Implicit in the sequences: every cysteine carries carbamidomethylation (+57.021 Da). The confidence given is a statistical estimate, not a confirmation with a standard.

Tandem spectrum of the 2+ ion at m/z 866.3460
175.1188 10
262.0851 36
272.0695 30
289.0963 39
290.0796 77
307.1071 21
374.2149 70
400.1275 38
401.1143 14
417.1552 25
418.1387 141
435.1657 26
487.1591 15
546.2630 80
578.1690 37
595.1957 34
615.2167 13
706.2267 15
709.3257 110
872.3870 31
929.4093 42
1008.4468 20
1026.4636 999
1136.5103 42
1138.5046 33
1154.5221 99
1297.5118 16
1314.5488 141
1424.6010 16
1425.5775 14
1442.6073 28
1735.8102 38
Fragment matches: 175.1188 [y1 +R], 374.2149 [y3 +AQ], 546.2630 [y5 +GD], 709.3257 [y6 +Y], 872.3870 [y7 +Y], 929.4093 [y8 +G], 1026.4636 [y9 +P], 1154.5221 [y10 +Q], 1314.5488 [y11 +C], 1442.6073 [y12 +Q], 290.0796 [b2 +CE], 418.1387 [b3 +Q], 578.1690 [b4 +C], 706.2267 [b5 +Q], 1008.4468 [y9-H2O], 1136.5103 [y10-H2O], 1424.6010 [y12-H2O], 1425.5775 [y12-NH3], 272.0695 [b2-H2O], 400.1275 [b3-H2O], 401.1143 [b3-NH3], 262.0851 [a2], 289.0963 [internal QC], 417.1552 [internal QCQ]
Leading candidate: CEQCQPGYYGDAQR
Confidence: 0.99
Modified residues: only the fixed ones; Formula: C70H102N22O26S2; Theoretical neutral mass: 1730.6777 Da; Explained intensity: 92%; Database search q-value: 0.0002; Source protein: Basement membrane-specific heparan sulfate proteoglycan core protein (HSPG2, P98160); Residues: 1187-1200; Observed mass: 1730.677 Da; Order not fixed by the main ion series: C1-E2, G10-D11, A12-Q13

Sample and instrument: The sample is from Homo sapiens. Sample conditions: material: kidney glomeruli (laser-microdissected, FFPE biopsy); clinical group: minimal change disease. Digestion of the proteins employed trypsin. The peptides were measured on Q Exactive.